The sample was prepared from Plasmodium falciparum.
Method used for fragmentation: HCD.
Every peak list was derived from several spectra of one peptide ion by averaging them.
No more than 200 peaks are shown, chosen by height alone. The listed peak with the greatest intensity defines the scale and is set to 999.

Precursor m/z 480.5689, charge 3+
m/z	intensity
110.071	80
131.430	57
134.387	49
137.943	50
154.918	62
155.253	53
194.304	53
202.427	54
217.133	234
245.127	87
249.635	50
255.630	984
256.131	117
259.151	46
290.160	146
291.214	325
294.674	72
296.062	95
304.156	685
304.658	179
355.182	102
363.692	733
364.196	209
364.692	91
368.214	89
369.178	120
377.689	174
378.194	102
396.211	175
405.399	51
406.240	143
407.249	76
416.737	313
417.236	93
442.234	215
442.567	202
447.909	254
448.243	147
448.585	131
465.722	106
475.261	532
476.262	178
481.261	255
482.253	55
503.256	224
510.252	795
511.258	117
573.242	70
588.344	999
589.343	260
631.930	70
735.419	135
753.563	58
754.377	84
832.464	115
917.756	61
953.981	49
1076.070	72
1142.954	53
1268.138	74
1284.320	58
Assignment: (+144.10)-NHNPFLS(+79.97)DK(+144.10)
Reliability: almost certain
Elemental formula: C55[13C]6H95N16[15N]2O20P; Calculated mass: 1438.6850 Da; Bond coverage: 8 of 8; Order not shown by the fragments: none
Assignments:
588.34 y4-98
255.63 b3^2
510.25 b3
304.16 b4^2
475.26 y3-98
291.21 y1
416.74 y6-98^2
589.34 y4-98+i
447.91 prec-98^3
217.13 internal PF-28
304.66 b4^2+i
476.26 y3-98+i
396.21 b2
377.69 b5^2
448.24 prec-98^3+i
406.24 y2
735.42 y5-98
448.59 prec-98^3+2i
369.18 b5-17^2
256.13 b3^2+i
511.26 b3+i
832.46 y6-98
465.72 y6^2
378.19 b5^2+i
417.24 y6-98^2+i
368.21 a2
245.13 internal PF
754.38 b5
110.07 imm. H
407.25 y2+i
294.67 y4-98^2
573.24 y3
482.25 a3
259.15 b1